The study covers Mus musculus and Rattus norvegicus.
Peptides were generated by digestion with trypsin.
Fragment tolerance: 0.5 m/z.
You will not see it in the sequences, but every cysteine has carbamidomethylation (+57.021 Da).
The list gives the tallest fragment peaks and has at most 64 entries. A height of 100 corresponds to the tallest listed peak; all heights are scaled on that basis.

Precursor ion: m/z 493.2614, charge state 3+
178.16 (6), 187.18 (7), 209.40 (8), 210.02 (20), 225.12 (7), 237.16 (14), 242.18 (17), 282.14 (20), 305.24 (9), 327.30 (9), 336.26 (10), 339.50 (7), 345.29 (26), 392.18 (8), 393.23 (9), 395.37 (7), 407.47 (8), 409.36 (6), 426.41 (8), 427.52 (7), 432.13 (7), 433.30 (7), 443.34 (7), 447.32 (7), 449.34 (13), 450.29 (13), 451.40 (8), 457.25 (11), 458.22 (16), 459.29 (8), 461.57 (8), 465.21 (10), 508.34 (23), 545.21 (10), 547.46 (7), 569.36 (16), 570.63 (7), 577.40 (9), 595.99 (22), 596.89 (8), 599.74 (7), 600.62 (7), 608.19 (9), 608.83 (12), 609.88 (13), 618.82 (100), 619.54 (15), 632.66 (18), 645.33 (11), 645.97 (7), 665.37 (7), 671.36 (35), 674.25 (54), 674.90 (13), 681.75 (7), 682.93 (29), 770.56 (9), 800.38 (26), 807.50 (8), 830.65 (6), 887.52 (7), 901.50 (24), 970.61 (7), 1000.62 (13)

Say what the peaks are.
345.29 [y3+] | 508.34 [y4+] | 671.36 [y5+] | 336.26 [y5++] | 800.38 [y6+] | 901.50 [y7+] | 1000.62 [y8+] | 569.36 [y9++] | 618.82 [y10++] | 682.93 [y11++] | 242.18 [b2+] | 577.40 [b5+] | 807.50 [b7+] | 970.61 [b8+] | 327.30 [y3-H2O+] | 609.88 [y10-H2O++] | 225.12 [b2-NH3+] | 395.37 [b7-H2O++]

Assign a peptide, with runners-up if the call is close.
  LQVHVTEYYPTK	0.99

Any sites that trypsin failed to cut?
No.